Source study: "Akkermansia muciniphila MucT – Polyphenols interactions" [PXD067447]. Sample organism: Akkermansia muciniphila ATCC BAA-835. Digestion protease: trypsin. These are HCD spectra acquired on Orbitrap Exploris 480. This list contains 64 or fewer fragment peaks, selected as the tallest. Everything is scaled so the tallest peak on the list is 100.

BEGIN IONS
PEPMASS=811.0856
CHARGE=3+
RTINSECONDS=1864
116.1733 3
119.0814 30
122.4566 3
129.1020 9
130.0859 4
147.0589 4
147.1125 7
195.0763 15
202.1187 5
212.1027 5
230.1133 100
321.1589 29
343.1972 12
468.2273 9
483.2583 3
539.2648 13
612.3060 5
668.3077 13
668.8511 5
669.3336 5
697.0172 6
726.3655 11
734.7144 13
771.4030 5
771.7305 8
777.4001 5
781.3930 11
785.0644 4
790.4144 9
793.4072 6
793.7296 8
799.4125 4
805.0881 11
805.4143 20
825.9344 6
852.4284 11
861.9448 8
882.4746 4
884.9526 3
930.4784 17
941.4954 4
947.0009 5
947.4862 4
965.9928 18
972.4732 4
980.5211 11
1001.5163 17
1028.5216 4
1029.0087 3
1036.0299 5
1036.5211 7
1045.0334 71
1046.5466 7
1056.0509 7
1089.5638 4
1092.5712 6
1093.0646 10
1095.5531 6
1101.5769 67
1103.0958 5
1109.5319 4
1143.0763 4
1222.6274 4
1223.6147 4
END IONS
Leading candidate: TQISAAHTREQLDKAIEAFC[+71.0371]K (confidence 0.90)
PTMs: propionamide on C20 | Theoretical neutral mass: 2430.2325 Da | Precursor mass error: +1.0 ppm | Bonds covered: 18 of 20 | Taxon: Akkermansia muciniphila | Neutral mass: 2430.235 Da | Order not shown by the fragments: T8-E10
Fragment ions: y1 at 147.1125; y2 at 321.1589; y3 at 468.2273; y4 at 539.2648; y5 at 668.3077; y6 at 781.3930; y7 at 852.4284; y8 at 980.5211; y14(2+) at 861.9448; y15(2+) at 930.4784; y16(2+) at 965.9928; y17(2+) at 1001.5163; y18(2+) at 1045.0334; y18(3+) at 697.0172; y19(2+) at 1101.5769; y19(3+) at 734.7144; y20(3+) at 777.4001; b2 at 230.1133; b3 at 343.1972; b10 at 1095.5531; b11 at 1223.6147; b11(2+) at 612.3060; b12(2+) at 668.8511; b13(2+) at 726.3655; b14(2+) at 790.4144; b15(2+) at 825.9344; b16(2+) at 882.4746; b17(2+) at 947.0009; b19(2+) at 1056.0509; b20(2+) at 1143.0763; y1-H2O at 129.1020; y1-NH3 at 130.0859; y18-H2O(2+) at 1036.0299; y18-NH3(2+) at 1036.5211; y19-H2O(2+) at 1092.5712; y19-NH3(2+) at 1093.0646; b2-H2O at 212.1027; b5-H2O at 483.2583; a2 at 202.1187; parent-H2O(3+) at 805.0881; parent-NH3(3+) at 805.4143